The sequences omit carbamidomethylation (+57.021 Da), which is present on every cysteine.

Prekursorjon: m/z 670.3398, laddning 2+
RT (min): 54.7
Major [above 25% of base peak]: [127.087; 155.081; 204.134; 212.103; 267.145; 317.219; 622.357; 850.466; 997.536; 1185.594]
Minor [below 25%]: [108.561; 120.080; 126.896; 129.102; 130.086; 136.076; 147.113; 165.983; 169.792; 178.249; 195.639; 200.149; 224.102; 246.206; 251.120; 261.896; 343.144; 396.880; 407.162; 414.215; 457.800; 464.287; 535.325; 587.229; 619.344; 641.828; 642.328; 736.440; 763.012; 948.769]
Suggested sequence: GPGMFDISAFLGK (confident, 99%)
Modified residues: none
Precursor mass error: +0.6 ppm
Share of listed intensity explained: 64%
Bond coverage: 11 of 12
Protein's organism: Prevotella intermedia
Observed mass: 1338.665 Da
Order taken from the database: D6-I7
Peaks accounted for: 120.080: F immonium, 127.087: a2, 129.102: y1-H2O, 130.086: y1-NH3, 147.113: y1, 155.081: b2, 204.134: y2, 212.103: b3, 317.219: y3, 343.144: b4, 464.287: y4, 535.325: y5, 587.229: b6-H2O, 622.357: y6, 641.828: y12 2+, 642.328: y12 2+ 13C, 850.466: y8, 997.536: y9, 1185.594: y11

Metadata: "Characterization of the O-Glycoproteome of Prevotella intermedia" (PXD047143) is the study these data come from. Origin (species): Prevotella intermedia ATCC 25611 = DSM 20706. Proteins were subjected to digestion with trypsin. MS instrument: Orbitrap Fusion Lumos.